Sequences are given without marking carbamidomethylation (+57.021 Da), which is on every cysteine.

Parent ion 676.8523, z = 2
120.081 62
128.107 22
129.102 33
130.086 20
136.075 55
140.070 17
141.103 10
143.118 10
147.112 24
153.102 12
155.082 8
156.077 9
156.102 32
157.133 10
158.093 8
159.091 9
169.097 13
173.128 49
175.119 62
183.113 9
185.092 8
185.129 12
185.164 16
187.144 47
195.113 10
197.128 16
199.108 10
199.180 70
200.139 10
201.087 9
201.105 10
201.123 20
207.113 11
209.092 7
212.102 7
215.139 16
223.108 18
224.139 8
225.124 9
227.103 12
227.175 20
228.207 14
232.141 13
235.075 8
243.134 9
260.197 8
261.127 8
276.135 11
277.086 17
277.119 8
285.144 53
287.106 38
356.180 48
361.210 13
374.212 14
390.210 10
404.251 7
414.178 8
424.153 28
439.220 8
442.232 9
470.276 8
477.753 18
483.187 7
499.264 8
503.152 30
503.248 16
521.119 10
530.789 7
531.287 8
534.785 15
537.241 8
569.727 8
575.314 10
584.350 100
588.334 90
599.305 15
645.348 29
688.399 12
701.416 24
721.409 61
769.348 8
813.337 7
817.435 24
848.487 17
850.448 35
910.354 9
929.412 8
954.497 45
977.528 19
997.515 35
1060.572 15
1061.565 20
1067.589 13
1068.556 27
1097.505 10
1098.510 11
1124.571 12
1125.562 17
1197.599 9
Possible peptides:
#1 [Acetyl]-LEAFEHPNVVR: 0.90
Modified residues: acetylation on the N-terminus
Calculated mass: 1351.6884 Da
Share of listed intensity explained: 33%
Backbone bonds with an ion: 7 of 10
Organism: Homo sapiens
Explained peaks:
immonium F	120.081
a1+	128.107
b1+	156.102
y1-NH3+	158.093
y1+	175.119
b2+	285.144
b3+	356.180
y6++	361.210
FEH internal	414.178
y4-NH3+	470.276
y8++	499.264
b4+	503.248
y9++	534.785
y5+	584.350
y10++	599.305
y6+	721.409
b6+	769.348
y7+	850.448
y8+	997.515
y9+	1068.556
y10+	1197.599

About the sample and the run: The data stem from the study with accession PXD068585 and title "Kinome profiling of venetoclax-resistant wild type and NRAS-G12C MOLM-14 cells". Taxon: Homo sapiens. Peptides were generated by digestion with trypsin. Instrument: Q Exactive HF; fragmentation: HCD.